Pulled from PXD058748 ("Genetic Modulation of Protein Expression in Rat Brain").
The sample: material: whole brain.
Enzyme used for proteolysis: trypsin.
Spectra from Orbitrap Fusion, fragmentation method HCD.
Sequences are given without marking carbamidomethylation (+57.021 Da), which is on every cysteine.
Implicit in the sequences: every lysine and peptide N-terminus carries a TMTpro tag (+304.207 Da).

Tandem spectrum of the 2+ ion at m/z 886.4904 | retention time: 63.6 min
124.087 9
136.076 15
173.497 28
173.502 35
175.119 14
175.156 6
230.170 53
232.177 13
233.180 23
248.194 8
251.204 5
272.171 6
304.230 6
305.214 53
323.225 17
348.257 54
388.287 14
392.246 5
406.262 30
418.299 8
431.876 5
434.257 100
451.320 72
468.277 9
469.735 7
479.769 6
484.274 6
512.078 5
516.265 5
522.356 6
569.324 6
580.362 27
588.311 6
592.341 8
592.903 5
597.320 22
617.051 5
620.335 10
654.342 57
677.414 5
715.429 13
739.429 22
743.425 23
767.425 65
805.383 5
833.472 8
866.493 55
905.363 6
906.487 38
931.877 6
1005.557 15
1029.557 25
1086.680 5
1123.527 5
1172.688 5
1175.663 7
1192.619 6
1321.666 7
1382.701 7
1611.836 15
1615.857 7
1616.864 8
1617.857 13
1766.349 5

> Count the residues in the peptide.
9 residues.

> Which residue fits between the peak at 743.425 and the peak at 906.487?
Observed 163.062, residue mass 163.063, matched to tyrosine (Y).

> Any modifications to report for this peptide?
Nope.

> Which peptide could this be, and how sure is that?
EYGIVYYEK
Probability correct: 99%

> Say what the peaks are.
- b1, 434.26
- y1, 451.32
- b4, 767.43
- b3, 654.34
- b5, 866.49
- cleaved tag, 305.21
- y4, 906.49
- a1, 406.26
- y2, 580.36
- b6, 1029.56
- y3, 743.43
- a4, 739.43
- b2, 597.32
- immonium Y, 136.08
- y5, 1005.56
- y7, 1175.66
- b8, 1321.67
- a2, 569.32
- b7, 1192.62

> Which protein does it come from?
Phosphatidylinositol 3-kinase catalytic subunit type 3 (Pik3c3, O88763), residues 230 to 238.